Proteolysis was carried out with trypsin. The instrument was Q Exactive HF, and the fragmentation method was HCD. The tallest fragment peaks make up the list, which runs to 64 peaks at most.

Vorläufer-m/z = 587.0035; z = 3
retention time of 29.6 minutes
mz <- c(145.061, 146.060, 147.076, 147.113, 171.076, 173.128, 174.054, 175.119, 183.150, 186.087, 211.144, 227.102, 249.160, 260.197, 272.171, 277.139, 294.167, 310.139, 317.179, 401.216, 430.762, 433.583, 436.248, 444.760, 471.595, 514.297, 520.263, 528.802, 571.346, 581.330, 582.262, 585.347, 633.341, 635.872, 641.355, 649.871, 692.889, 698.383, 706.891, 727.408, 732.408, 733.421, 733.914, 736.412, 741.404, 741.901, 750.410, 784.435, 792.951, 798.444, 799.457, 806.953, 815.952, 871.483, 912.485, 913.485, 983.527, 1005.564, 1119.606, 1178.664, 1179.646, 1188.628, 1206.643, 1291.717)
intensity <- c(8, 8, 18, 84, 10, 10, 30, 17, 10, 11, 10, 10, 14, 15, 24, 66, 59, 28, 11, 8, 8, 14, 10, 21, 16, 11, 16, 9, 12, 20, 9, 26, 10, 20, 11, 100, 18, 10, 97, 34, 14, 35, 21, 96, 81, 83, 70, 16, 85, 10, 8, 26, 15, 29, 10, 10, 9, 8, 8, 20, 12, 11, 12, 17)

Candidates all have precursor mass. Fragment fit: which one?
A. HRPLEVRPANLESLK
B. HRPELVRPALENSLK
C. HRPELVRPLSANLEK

B

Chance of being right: 99%
Interpreted peaks:
ion	m/z
y1	147.113
PE internal	227.102
y2	260.197
b2-NH3	277.139
b2	294.167
b5++	317.179
y8++	436.248
b7++	444.760
y9++	514.297
b4	520.263
b9++	528.802
p-NH3+++	581.330
b10++	585.347
b5	633.341
b11-NH3++	641.355
b11++	649.871
b12-NH3++	698.383
b12++	706.891
b6	732.408
y13++	733.421
b13-H2O++	741.404
b13-NH3++	741.901
b13++	750.410
b14-NH3++	798.444
b14++	806.953
y8	871.483